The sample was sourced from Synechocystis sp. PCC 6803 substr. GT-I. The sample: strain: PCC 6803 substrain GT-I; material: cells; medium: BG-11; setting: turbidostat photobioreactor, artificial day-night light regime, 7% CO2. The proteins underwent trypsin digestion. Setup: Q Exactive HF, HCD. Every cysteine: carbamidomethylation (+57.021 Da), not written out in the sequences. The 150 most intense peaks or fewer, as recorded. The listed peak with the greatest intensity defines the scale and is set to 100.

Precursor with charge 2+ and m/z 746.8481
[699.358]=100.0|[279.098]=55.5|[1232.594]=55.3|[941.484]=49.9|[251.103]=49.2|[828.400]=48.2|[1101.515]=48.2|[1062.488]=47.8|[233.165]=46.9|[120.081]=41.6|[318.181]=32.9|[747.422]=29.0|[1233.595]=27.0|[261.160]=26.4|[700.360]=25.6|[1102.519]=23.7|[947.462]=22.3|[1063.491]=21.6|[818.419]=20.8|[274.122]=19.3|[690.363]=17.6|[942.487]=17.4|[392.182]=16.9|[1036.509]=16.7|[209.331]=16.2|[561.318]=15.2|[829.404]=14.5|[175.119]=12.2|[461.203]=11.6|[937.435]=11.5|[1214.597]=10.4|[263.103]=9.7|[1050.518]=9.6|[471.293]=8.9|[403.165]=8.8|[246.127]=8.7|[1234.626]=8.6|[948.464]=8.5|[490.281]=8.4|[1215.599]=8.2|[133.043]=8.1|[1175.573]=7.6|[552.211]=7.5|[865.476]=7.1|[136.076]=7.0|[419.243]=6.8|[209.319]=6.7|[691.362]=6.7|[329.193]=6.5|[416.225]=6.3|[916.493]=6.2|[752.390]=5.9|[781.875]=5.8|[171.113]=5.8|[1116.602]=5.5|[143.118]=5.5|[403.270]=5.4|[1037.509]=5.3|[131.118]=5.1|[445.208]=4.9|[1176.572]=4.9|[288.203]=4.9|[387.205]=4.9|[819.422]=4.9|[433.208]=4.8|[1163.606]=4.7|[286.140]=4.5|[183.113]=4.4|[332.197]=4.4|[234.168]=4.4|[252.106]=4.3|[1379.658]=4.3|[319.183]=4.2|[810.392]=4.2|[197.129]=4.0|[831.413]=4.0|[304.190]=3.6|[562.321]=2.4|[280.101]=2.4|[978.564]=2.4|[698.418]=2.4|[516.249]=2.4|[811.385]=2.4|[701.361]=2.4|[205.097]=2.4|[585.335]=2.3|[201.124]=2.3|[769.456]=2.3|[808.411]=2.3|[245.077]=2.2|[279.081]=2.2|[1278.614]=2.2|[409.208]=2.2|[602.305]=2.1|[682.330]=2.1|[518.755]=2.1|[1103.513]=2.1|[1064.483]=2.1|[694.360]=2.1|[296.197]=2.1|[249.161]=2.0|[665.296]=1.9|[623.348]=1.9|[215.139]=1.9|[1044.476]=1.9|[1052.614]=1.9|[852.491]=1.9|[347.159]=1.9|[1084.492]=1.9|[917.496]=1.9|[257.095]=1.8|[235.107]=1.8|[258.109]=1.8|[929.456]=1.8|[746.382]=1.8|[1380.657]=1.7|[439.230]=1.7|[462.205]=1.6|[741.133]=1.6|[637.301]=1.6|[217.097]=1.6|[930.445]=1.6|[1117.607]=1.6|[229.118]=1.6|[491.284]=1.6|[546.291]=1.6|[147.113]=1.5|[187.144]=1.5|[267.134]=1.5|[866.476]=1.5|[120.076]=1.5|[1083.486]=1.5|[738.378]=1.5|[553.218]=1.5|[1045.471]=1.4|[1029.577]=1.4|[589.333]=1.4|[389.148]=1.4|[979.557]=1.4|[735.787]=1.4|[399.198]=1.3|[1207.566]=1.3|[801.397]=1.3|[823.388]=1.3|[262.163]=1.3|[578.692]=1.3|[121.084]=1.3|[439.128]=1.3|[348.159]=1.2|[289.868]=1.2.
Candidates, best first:
1. DYLCLEPWSGPR, near certain, 99%
Formula: C67H97N17O20S
Error: -0.0 ppm
Share of listed intensity explained: 41%
Bond coverage: 9 of 11
Source protein: Slr1438 protein (slr1438, P73504)
Location: 249-260
Species: Synechocystis sp.
Measured neutral mass: 1491.682 Da
Order taken from the database: D1-Y2, G10-P11
Explained peaks: {"699.358": "y6+", "279.098": "b2+", "941.484": "y8+", "251.103": "a2+", "828.400": "y7+", "1101.515": "y9+", "700.360": "y6+ 13C", "1102.519": "y9+ 13C", "942.487": "y8+ 13C", "392.182": "b3+", "829.404": "y7+ 13C", "175.119": "y1+", "1214.597": "y10+", "403.165": "internal-CLE", "1215.599": "y10+ 13C", "133.043": "imm C(cam)", "552.211": "b4+", "136.076": "imm Y", "329.193": "y3+", "416.225": "y4+", "387.205": "internal-LCL", "252.106": "a2+ 13C", "810.392": "y7-H2O+", "280.101": "b2+ 13C", "516.249": "internal-LCLE", "701.361": "y6+ 13C2", "602.305": "y5+", "682.330": "y6-NH3+", "1103.513": "y9+ 13C2", "665.296": "b5+", "1084.492": "y9-NH3+", "637.301": "a5+", "553.218": "b4+ 13C", "399.198": "y4-NH3+"}
Likely also present: LFGLDEQEAAMLR, charge 2, m/z 746.88; its peaks: b2+ 261.160, y2+ 288.203, b3+ 318.181, y3+ 419.243, y4+ 490.281, b5+ 546.291, y5+ 561.318, y6+ 690.363, y7+ 818.419, y8+ 947.462, y9+ 1062.488, y10+ 1175.573, y11+ 1232.594, y12+ 1379.658